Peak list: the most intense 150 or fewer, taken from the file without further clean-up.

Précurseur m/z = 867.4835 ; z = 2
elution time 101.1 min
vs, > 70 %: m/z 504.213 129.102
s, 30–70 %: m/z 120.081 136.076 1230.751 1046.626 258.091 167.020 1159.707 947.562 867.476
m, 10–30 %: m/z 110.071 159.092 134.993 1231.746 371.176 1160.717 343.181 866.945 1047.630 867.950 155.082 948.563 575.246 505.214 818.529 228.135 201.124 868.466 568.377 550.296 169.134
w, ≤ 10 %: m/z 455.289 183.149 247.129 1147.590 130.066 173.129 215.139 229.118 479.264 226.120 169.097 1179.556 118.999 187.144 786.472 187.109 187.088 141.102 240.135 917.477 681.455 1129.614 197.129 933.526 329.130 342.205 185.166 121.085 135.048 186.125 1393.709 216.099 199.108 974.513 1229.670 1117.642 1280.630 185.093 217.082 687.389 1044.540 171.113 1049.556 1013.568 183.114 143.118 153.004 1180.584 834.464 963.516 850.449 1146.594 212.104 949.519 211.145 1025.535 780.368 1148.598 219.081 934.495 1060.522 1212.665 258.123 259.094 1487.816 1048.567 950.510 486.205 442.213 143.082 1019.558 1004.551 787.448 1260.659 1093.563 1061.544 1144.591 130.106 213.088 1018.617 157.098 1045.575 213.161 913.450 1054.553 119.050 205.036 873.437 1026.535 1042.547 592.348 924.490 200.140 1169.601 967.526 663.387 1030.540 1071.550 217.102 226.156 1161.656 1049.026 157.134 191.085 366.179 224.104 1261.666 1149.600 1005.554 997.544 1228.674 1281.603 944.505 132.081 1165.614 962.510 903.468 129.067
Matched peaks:
247.129	y2 +LD
504.213	y5 +PGC
575.246	y6 +A
229.118	b2 +LD
342.205	b3 +L
455.289	b4 +L
568.377	b5 +L
681.455	b6 +I
818.529	b7 +H
947.562	b8 +E
1046.626	b9 +V
1159.707	b10 +L
1230.751	b11 +A
1487.816	b14 +PGC
486.205	y5-H2O
201.124	a2
867.476	parent²⁺
226.120	internal APG
258.091	internal PGC
329.130	internal APGC
366.179	internal HEV
371.176	internal PGCL
479.264	internal IHEV
110.071	H immonium
259.094	internal PGC M+1
505.214	y5 M+1
948.563	b8 M+1
1047.630	b9 M+1
1160.717	b10 M+1
1231.746	b11 M+1
Hits:
#1 LDLLLIHEVLAPGCLD	0.90
Precursor mass error: +5.2 ppm
Share of listed intensity explained: 40%

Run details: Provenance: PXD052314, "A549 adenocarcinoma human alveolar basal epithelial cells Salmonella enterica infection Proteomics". The study's record names Escherichia coli and Homo sapiens. Experimental condition: strain: A549; material: cells. Proteolytic digestion was not part of the sample preparation. The instrument was Orbitrap Exploris 480, and the fragmentation method was HCD.